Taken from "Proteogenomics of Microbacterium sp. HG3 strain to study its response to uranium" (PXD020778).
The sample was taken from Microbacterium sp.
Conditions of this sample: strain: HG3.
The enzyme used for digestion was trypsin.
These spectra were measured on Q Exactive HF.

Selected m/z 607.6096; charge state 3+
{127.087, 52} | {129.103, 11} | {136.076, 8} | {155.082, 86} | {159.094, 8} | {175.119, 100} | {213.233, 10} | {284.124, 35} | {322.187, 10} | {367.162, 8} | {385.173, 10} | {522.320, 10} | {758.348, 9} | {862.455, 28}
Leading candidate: FADIDWDSLTGYDFR
Confidence in the match: possible, 60%
Also possible: anything else, possible, 40%
Neutral mass: 1819.807 Da
Peak identities:
175.119	y1
322.187	y2
758.348	y6
136.076	Y immonium
159.094	W immonium